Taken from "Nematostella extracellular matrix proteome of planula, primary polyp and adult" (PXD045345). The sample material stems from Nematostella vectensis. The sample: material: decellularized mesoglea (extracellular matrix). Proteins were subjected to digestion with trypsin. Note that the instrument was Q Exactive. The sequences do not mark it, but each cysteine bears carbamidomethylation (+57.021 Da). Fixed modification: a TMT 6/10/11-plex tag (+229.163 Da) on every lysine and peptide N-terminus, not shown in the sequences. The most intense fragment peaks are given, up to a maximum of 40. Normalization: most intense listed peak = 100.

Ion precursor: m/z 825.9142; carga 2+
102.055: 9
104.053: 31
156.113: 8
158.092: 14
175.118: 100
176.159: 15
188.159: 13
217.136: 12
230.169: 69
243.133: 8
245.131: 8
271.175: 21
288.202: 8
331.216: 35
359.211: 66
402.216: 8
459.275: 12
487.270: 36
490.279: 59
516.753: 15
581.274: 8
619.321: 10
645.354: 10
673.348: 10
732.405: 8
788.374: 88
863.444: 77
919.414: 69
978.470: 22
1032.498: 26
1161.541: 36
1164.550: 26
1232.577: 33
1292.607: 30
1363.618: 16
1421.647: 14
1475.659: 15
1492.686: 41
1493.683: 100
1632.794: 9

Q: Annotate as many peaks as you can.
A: y(1)+ +R = 175.118, y(2)+ +I = 288.202, y(4)+ +AM = 490.279, y(5)+ +E = 619.321, y(6)+ +I = 732.405, y(7)+ +M = 863.444, y(8)+ +D = 978.470, y(9)+ +W = 1164.550, y(10)+ +Q = 1292.607, b(1)+ +E = 359.211, b(2)+ +Q = 487.270, b(3)+ +W = 673.348, b(4)+ +D = 788.374, b(5)+ +M = 919.414, b(6)+ +I = 1032.498, b(7)+ +E = 1161.541, b(8)+ +A = 1232.577, b(9)+ +M = 1363.618, y(1)-NH3+ = 158.092, y(2)-NH3+ = 271.175, y(3)-NH3+ = 402.216, a(1)+ = 331.216, a(2)+ = 459.275, a(3)+ = 645.354, internal MI-CO = 217.136, internal IE = 243.133, internal MI = 245.131, Imm-E = 102.055, Imm-M = 104.053, cleaved tag = 230.169

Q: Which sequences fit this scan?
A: EQWDMIEAMIR
Reliability: 0.99

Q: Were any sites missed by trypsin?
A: The peptide contains none.

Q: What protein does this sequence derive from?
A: 2,4-dienoyl-CoA reductase, mitochondrial (NEMVEDRAFT_v1g235656, A7SLI5), residues 317 to 327 (shared; other genes: 1).